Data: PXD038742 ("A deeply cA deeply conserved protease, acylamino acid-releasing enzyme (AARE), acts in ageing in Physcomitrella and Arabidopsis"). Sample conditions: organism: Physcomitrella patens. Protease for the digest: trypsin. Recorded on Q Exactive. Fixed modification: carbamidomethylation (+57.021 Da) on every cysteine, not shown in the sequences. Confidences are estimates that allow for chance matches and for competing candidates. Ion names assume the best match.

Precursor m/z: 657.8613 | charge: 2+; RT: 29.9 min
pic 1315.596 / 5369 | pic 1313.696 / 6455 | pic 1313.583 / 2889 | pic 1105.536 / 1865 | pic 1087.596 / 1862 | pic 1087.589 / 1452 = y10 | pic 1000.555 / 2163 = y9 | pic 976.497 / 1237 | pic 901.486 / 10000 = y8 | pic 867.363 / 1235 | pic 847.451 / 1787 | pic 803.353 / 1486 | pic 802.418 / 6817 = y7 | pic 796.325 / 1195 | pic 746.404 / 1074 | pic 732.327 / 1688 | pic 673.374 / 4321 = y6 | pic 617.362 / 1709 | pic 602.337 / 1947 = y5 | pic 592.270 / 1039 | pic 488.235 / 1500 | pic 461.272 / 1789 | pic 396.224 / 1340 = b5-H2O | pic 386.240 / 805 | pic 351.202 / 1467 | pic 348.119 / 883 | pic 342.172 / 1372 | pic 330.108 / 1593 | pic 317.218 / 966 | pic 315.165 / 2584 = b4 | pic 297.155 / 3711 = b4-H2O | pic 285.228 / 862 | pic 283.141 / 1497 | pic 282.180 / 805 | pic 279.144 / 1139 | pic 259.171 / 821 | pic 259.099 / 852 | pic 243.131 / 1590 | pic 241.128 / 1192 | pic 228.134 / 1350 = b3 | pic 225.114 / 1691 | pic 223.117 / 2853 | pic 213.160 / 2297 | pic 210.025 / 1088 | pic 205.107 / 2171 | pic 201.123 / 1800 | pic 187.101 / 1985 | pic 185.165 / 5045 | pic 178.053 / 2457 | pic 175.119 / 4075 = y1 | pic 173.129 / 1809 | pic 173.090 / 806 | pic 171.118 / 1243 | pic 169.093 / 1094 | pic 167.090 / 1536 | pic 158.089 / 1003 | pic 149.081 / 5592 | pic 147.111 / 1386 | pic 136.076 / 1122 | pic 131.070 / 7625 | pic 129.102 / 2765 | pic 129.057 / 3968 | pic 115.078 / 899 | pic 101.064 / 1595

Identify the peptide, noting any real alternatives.
GGISVVEAANNKR
Chance of being right: 99%

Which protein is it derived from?
OBG-type G domain-containing protein (LOC112291099, A0A2K1JG75, Physcomitrium patens), residues 233 to 245.

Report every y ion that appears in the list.
y1, y5, y6, y7, y8, y9 and y10.

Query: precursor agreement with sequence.
The deviation from the calculated m/z of 657.8599 is +2.2 ppm.